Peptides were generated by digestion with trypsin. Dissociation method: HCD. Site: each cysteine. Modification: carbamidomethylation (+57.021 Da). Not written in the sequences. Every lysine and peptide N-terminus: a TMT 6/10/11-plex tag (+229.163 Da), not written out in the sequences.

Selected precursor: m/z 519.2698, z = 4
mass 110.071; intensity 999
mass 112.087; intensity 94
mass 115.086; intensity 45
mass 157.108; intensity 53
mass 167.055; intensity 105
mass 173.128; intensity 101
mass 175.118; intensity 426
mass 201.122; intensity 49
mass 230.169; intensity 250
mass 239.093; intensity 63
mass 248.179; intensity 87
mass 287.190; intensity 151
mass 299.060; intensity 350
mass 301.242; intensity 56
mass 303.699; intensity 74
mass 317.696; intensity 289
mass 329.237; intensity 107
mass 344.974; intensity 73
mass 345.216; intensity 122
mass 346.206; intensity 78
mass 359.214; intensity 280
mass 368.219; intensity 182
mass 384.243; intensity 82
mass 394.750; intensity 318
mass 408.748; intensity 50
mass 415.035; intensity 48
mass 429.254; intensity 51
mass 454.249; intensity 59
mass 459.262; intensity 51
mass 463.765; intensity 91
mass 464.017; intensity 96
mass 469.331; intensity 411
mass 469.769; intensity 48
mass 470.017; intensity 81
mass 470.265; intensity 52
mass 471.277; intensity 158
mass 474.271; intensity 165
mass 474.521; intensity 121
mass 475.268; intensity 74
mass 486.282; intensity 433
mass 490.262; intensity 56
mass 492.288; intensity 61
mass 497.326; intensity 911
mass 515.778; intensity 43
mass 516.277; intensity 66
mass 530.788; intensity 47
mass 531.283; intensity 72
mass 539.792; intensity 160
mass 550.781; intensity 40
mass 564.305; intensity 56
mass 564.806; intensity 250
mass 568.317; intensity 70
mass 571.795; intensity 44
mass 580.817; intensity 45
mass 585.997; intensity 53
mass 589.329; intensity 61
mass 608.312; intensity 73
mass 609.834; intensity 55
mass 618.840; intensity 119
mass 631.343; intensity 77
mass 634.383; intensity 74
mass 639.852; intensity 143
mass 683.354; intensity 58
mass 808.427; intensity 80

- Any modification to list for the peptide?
  Yes. Mods: oxidation on M9 and phosphorylation on S13.

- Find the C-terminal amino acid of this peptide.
  Arginine (R)

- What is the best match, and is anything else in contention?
  GPLHTVVGM(+15.99)RPDS(+79.97)ARR (confidence 0.90); or GPLHT(+79.97)VVGM(+15.99)RPDSARR (confidence 0.05)
Same sequence; the site is what is uncertain.

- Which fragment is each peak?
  [(110.071, "imm(H)"), (112.087, "imm(R-NH3)"), (157.108, "y1-H2O"), (173.128, "internal TV-CO"), (175.118, "y1"), (201.122, "internal TV"), (230.169, "whole tag"), (287.190, "b1"), (317.696, "b4(2+)"), (359.214, "b5-H2O(2+)"), (368.219, "b5(2+)"), (384.243, "b2"), (408.748, "b6-H2O(2+)"), (469.331, "a3"), (471.277, "y4-H3PO4"), (497.326, "b3"), (571.795, "y10-H3PO4(2+)"), (634.383, "b4"), (683.354, "y6-H3PO4")]

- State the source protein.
  EF-hand domain-containing protein (CHLRE_03g202600v5, A0A2K3DZA1), residues 454 to 469.

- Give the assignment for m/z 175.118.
  The signal at m/z 175.118 corresponds to y1, namely the last residue (R), charge 1+.

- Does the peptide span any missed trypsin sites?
  Cleavage was missed after R15, for a total of 1.